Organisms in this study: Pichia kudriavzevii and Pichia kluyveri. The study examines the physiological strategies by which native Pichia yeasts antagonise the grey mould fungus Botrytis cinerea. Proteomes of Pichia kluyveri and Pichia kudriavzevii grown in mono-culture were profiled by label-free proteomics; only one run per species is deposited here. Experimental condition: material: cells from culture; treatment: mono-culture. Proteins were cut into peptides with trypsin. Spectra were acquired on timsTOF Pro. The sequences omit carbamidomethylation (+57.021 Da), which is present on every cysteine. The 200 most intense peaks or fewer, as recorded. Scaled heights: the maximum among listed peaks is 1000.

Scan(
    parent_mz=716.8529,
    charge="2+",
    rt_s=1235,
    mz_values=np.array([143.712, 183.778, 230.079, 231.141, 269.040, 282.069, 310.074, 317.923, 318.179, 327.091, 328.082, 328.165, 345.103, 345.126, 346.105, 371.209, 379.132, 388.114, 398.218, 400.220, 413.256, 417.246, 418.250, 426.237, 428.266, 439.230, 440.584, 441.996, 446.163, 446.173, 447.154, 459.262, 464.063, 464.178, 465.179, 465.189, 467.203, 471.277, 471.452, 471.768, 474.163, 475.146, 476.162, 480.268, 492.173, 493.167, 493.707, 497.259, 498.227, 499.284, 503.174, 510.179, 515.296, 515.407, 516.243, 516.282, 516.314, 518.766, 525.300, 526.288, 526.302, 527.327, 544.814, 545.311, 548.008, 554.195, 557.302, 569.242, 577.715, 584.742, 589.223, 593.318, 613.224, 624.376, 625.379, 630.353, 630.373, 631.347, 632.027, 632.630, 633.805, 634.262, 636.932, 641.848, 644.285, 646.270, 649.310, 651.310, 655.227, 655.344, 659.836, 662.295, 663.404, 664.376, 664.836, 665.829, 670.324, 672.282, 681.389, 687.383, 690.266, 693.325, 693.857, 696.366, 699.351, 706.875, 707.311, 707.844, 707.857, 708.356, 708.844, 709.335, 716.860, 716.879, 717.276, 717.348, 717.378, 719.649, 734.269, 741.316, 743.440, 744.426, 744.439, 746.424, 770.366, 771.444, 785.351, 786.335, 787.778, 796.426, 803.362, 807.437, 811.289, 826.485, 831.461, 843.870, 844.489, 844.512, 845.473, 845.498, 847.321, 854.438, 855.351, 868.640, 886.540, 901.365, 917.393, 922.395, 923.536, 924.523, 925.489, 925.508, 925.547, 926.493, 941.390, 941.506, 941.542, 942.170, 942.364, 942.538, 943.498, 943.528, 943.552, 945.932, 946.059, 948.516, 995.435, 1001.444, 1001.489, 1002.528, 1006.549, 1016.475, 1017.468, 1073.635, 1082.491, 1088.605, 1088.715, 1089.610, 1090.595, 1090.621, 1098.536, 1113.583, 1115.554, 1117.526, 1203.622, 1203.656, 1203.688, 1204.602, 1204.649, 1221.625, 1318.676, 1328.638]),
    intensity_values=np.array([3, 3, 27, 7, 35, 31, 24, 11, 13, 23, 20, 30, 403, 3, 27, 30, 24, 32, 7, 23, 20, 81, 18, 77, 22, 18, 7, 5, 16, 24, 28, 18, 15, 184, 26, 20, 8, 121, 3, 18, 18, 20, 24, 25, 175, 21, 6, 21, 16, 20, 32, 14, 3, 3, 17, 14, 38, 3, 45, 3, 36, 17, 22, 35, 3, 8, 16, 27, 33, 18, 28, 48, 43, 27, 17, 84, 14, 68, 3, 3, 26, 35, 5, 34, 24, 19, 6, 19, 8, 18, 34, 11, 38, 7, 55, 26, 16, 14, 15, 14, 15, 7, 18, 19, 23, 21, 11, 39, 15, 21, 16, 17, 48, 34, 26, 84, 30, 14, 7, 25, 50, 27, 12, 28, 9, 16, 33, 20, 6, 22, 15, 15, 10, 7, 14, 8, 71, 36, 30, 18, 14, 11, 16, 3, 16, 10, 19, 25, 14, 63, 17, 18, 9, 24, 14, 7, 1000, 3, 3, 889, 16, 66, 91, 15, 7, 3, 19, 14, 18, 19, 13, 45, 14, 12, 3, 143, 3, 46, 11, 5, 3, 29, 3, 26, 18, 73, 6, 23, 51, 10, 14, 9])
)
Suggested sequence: NDDFPTINVVGNK
Confidence: 90%
Modified residues: none
Calculated monoisotopic mass: 1431.6994 Da
Mass error: -5.7 ppm
Backbone bonds with an ion: 10 of 12
Precursor neutral mass: 1431.691 Da
Peptide ends: one end was not made by the enzyme
Residues whose order the peaks leave open: G11-K13
Marked peaks:
- 318.179: y_3
- 417.246: y_4
- 516.314: y_5
- 630.353: y_6
- 743.440: y_7
- 844.489: y_8
- 941.542: y_9
- 471.277: y_9++
- 1088.605: y_10
- 544.814: y_10++
- 1203.622: y_11
- 1318.676: y_12
- 659.836: y_12++
- 230.079: b_2
- 345.103: b_3
- 492.173: b_4
- 589.223: b_5
- 690.266: b_6
- 803.362: b_7
- 917.393: b_8
- 1016.475: b_9
- 1115.554: b_10
- 400.220: y_4-NH3
- 499.284: y_5-NH3
- 826.485: y_8-H2O
- 923.536: y_9-H2O
- 924.523: y_9-NH3
- 593.318: y_11-H2O++
- 651.310: y_12-NH3++
- 327.091: b_3-H2O
- 328.082: b_3-NH3
- 474.163: b_4-H2O
- 475.146: b_4-NH3
- 785.351: b_7-H2O
- 786.335: b_7-NH3
- 464.178: a_4
- 707.844: parent-H2O++
- 708.356: parent-NH3++
- 716.860: parent++
- 426.237: int. PTIN
- 459.262: int. FPTI
- 525.300: int. PTINV
- 624.376: int. PTINVV
- 346.105: b_3 iso1
- 418.250: y_4 iso1
- 465.179: a_4 iso1
- 625.379: int. PTINVV iso1
- 744.439: y_7 iso1
- 845.498: y_8 iso1
- 942.538: y_9 iso1
- 1089.610: y_10 iso1
- 1090.621: y_10 iso2